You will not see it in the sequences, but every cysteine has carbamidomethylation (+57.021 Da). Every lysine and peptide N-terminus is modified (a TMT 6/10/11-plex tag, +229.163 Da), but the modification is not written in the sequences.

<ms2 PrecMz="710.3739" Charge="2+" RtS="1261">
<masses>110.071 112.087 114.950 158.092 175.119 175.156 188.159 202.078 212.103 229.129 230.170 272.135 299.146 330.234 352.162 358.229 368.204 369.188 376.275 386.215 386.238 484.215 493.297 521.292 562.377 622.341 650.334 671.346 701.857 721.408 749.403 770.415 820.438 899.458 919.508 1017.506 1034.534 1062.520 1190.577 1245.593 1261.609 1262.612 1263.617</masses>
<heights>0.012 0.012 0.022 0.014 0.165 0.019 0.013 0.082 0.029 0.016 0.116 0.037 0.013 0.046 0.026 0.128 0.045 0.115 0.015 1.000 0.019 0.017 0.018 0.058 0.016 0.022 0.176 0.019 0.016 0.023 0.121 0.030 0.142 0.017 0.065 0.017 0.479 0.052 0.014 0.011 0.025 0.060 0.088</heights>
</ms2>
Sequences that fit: {"QYEVAVNPDR": "99%"}
Modifications: only the fixed ones | Chemical formula: C59[13C]4H99N16[15N]O20 | Precursor error: -1.7 ppm | Matched intensity: 41%
Peaks accounted for:
y1 +R: 175.119
y6: 671.346
y7 +V: 770.415
y8 +E: 899.458
y9 +Y: 1062.520
b1 +Q: 358.229
b2 +Y: 521.292
b3 +E: 650.334
b4 +V: 749.403
b5 +A: 820.438
b6 +V: 919.508
y1-NH3: 158.092
y2-H2O: 272.135
y3-H2O: 369.188
y4-NH3: 484.215
a1: 330.234
a2: 493.297
a3: 622.341
a4: 721.408
precursor-NH3++: 701.857
imm. R-NH3: 112.087
tag ion: 230.170

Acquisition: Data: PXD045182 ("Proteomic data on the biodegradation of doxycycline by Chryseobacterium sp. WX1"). The analysed material came from Chryseobacterium sp. P567. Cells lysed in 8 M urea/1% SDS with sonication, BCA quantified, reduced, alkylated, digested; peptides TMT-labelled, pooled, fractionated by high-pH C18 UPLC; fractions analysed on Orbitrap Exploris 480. Experimental condition: strain: WX1; material: cells; time: 24 h; medium: doxycycline degradation medium. Cleaved with trypsin. The measurements used Orbitrap Exploris 480 as the mass spectrometer and HCD for fragmentation.